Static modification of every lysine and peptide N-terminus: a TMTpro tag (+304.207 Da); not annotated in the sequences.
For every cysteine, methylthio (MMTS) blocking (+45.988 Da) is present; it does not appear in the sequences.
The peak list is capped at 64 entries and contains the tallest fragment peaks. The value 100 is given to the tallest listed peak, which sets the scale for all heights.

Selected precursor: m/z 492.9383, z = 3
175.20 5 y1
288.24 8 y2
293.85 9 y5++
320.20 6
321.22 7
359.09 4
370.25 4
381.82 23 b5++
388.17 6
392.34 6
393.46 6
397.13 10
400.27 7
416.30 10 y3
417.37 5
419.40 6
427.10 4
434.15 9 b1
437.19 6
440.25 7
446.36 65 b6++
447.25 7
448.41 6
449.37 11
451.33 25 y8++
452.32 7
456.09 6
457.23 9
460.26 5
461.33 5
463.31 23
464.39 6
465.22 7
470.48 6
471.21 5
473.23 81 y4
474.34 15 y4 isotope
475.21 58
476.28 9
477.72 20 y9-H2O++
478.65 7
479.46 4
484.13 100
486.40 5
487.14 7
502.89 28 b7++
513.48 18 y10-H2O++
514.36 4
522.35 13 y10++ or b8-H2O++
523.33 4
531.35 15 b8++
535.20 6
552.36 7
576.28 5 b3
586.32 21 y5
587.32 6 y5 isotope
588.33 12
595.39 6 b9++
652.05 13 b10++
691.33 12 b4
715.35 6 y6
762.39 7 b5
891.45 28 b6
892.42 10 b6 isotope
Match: EAADAELGQLR (near certain)
Elemental formula: C56[13C]7H106N16[15N]2O22
Error: +1.8 ppm
Intensity explained: 53%
Bond coverage: 9 of 10
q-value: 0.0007
From protein: Golgin subfamily A member 3 (GOLGA3, Q08378)
Residues: 1018-1028
Species: Homo sapiens
Measured neutral mass: 1475.793 Da
Residues the ladder does not order: none

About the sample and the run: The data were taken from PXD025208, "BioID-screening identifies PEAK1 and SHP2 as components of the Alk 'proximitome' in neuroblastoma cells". Sample organism: Homo sapiens. Protease: trypsin. Acquired on Orbitrap Fusion Lumos with CID. Low-resolution MS/MS; allow 0.5 m/z on fragment masses.